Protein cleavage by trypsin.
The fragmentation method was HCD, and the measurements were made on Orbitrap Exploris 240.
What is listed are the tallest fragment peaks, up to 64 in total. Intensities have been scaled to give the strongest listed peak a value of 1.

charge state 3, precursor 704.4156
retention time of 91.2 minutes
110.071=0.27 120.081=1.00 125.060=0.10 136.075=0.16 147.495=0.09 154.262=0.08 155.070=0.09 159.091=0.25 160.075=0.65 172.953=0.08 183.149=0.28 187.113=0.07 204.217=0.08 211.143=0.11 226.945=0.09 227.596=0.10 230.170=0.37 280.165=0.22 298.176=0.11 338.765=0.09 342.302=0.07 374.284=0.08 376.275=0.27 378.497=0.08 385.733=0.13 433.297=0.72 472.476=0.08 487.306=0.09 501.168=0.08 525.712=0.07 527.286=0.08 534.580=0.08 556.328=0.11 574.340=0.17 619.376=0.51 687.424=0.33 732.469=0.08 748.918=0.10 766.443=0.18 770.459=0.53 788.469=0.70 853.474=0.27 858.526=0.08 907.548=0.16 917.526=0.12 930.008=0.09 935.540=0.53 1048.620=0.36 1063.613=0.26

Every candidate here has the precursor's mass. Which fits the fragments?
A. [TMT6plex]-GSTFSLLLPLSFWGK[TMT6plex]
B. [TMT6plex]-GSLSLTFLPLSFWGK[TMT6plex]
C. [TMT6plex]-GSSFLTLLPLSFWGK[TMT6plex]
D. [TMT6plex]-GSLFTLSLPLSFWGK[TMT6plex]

Answer: B

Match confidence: near certain
Annotation:
y1+: 376.275
y2+: 433.297
y3+: 619.376
y4+: 766.443
y5+: 853.474
y7+: 1063.613
b3+: 487.306
b4+: 574.340
b5+: 687.424
b6+: 788.469
b7+: 935.540
b8+: 1048.620
b4-H2O+: 556.328
b6-H2O+: 770.459
b7-H2O+: 917.526
a7+: 907.548
int(LP-CO): 183.149
int(LP): 211.143
int(PLS-H2O): 280.165
int(PLS): 298.176
F immonium: 120.081
W immonium: 159.091
whole tag: 230.170